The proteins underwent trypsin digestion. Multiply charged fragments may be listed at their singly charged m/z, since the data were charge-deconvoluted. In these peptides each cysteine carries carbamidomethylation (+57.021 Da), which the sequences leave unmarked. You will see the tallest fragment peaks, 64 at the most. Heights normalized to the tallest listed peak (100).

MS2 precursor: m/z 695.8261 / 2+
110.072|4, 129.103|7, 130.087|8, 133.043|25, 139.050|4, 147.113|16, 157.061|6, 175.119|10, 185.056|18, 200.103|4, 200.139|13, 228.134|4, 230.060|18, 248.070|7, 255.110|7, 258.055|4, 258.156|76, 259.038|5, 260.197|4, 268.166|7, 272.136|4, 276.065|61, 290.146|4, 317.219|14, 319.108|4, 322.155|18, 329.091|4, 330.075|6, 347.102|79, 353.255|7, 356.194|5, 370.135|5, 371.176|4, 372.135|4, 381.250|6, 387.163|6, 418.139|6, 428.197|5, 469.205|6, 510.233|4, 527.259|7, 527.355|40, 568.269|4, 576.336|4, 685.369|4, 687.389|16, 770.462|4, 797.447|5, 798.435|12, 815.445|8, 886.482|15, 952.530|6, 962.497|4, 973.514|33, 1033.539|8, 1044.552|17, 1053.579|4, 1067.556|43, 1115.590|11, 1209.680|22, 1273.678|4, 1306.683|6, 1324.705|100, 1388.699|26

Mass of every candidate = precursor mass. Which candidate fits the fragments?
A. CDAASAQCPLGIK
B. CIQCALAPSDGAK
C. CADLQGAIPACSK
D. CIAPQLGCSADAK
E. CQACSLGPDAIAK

Option A: CDAASAQCPLGIK. How many b and y ions does each candidate match? 13 for A, 1 for B, 3 for C, 1 for D and 1 for E.

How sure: very high, 99%
Interpreted peaks: 147.113 y1, 260.197 y2, 317.219 y3, 527.355 y5, 687.389 y6, 815.445 y7, 886.482 y8, 973.514 y9, 1044.552 y10, 1115.590 y11, 276.065 b2, 347.102 b3, 418.139 b4, 129.103 y1-H2O, 130.087 y1-NH3, 258.055 b2-H2O, 329.091 b3-H2O, 133.043 a1, 248.070 a2, 319.108 a3, 200.103 internal AQ, 268.166 internal PLG, 371.176 internal CPL, 381.250 internal PLGI, 428.197 internal CPLG